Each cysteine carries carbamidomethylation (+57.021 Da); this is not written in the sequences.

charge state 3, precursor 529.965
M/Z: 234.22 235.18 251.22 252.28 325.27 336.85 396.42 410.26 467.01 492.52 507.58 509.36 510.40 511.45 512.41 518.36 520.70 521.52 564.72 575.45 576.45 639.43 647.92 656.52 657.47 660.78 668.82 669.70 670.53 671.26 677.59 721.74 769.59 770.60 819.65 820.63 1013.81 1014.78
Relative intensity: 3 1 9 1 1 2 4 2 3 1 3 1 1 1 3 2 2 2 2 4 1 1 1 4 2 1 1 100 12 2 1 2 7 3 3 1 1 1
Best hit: LHPLNPFLQPHFK 99%
Modified residues: none
Molecular formula: C78H114N20O16
Explained intensity: 75%
Neutral mass: 1586.873 Da
Stretches of unproven order: L1-H2, P3-N5, Q9-K13
Annotation: [(656.52, "y5"), (769.59, "y6 +L"), (507.58, "y8(2+) +PF"), (669.70, "y11(2+) +PLN"), (251.22, "b2 +LH"), (575.45, "b5 +PLN"), (336.85, "b6(2+) +P"), (819.65, "b7 +F"), (467.01, "b8(2+) +L"), (234.22, "b2-NH3"), (576.45, "b5 13C"), (657.47, "y5 13C"), (770.60, "y6 13C"), (820.63, "b7 13C")]

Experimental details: The material is from Selaginella moellendorffii. Native extract in Tris/NaCl/NP40 buffer; SEC or triple-column ion exchange (PolyWax, PolyWax, PolyCAT) HPLC fractionation; SP3 or ultrafiltration buffer exchange, reduction/alkylation, trypsin digest, C18 desalting; 75 min data-dependent LC-MS/MS on Orbitrap Fusion/Lumos. Sample details: run type: fraction series; material: green tissue; extract: native protein extract, size exclusion chromatography; fraction: SEC fraction 30. Proteins were subjected to digestion with trypsin. Measurements were performed with Orbitrap Fusion Lumos as the instrument. Fragment tolerance: 0.5 m/z.